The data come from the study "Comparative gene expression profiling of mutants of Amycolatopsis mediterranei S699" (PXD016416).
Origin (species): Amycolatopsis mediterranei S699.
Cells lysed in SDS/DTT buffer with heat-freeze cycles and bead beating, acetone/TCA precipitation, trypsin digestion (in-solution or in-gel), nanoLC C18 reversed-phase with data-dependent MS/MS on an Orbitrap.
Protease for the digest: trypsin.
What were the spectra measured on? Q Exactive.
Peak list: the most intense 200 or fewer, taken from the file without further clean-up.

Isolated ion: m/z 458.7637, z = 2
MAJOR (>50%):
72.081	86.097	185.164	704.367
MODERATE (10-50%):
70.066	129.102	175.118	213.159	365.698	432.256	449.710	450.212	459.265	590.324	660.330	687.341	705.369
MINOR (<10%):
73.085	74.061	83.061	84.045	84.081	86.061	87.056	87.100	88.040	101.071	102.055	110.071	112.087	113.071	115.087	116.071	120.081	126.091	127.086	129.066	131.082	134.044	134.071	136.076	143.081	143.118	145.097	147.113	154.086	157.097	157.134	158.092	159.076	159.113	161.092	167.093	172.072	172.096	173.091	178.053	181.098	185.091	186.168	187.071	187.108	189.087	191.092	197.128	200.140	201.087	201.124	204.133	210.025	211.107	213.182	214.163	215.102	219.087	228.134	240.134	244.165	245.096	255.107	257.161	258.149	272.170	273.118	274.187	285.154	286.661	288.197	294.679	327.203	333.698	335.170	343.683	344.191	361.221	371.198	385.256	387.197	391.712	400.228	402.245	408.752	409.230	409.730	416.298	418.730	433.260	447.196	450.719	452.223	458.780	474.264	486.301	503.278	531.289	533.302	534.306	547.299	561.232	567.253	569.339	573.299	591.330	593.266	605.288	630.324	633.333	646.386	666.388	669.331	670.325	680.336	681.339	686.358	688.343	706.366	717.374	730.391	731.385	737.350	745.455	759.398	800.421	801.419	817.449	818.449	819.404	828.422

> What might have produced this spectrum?
VLNGTASVR (0.99)

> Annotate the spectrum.
72.081 is immonium V | 185.164 is a2 | 704.367 is y7 | 86.097 is immonium L/I | 705.369 is y7 M+1 | 590.324 is y6 | 213.159 is b2 | 175.118 is y1 | 687.341 is y7-NH3 | 432.256 is y4 | 186.168 is a2 M+1 | 159.076 is internal GT | 817.449 is y8 | 533.302 is y5 | 74.061 is immonium T | 591.330 is y6 M+1 | 145.097 is internal TA-CO | 87.056 is immonium N | 686.358 is y7-H2O | 228.134 is internal LN | 173.091 is internal TA | 158.092 is y1-NH3 | 361.221 is y3 | 131.082 is internal GT-CO | 800.421 is y8-NH3 | 818.449 is y8 M+1 | 688.343 is y7-NH3 M+1 | 73.085 is immonium V M+1 | 706.366 is y7 M+2 | 343.683 is y7-H2O 2+ | 801.419 is y8-NH3 M+1 | 214.163 is b2 M+1 | 87.100 is immonium L/I M+1 | 112.087 is immonium R-NH3 | 187.108 is internal SV | 172.072 is internal NG | 159.113 is internal SV-CO | 258.149 is y5-H2O 2+ | 534.306 is y5 M+1 | 433.260 is y4 M+1 | 344.191 is y3-NH3 | 327.203 is b3 | 274.187 is y2 | 255.107 is internal NGT-H2O | 257.161 is y2-NH3 | 409.230 is y8 2+ | 573.299 is y6-NH3 | 285.154 is internal LNG | 273.118 is internal NGT | 400.228 is y8-H2O 2+ | 409.730 is y8 2+ M+1 | 286.661 is y6-H2O 2+ | 200.140 is internal LN-CO
Probable second peptide in the scan: STPM(+15.99)TLPR (2+), giving 189.087 is b2 | 272.170 is y2 | 385.256 is y3 | 486.301 is y4 | 633.333 is y5 | 730.391 is y6